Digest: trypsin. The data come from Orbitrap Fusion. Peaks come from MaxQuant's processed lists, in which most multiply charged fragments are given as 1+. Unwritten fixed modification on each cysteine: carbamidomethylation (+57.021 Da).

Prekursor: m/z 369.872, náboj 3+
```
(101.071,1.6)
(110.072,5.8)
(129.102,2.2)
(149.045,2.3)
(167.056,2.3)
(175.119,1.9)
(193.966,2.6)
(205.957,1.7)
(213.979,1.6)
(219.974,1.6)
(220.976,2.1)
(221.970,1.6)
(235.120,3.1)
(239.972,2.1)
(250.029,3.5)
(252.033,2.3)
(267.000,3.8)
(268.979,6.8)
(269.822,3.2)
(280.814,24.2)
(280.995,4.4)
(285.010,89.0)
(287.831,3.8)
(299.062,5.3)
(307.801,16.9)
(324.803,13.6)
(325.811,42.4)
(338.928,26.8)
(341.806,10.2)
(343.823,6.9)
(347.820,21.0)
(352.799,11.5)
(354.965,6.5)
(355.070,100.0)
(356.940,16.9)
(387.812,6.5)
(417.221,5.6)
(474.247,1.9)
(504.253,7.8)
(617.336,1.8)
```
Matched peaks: Imm-Q 101.071, Imm-H 110.072, y1 175.119, y4 417.221, b4-NH3 474.247, y5 504.253, y6 617.336
Candidate sequences:
1. KPHQLSGGQR, 90%
PTMs: none | Formula: C46H78N18O14 | Theoretical neutral mass: 1106.5945 Da | Matched intensity: 6%